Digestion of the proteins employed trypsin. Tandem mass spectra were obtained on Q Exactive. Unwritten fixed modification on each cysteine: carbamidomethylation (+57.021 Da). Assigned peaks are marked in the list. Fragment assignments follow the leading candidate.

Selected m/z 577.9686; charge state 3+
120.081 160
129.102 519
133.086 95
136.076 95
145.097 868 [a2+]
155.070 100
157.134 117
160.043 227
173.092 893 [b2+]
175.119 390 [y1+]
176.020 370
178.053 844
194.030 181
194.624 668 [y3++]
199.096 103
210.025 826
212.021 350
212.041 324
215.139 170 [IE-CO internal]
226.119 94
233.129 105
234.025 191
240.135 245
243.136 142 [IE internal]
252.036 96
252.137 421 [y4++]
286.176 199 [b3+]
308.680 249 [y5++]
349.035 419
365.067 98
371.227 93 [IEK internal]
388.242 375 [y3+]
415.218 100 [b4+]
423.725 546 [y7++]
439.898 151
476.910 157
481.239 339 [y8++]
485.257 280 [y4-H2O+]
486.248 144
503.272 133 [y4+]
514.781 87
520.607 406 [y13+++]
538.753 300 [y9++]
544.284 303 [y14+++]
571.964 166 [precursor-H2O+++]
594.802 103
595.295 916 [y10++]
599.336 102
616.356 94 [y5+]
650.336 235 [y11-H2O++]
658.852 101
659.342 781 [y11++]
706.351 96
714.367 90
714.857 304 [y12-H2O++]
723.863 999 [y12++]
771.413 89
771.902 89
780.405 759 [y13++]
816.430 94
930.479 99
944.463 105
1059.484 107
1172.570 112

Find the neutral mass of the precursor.
Take the m/z, subtract 1.00728, multiply what remains by 3, and you get 1730.884 Da.

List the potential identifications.
TAIEKLDDTELN(+0.98)GRR (firm)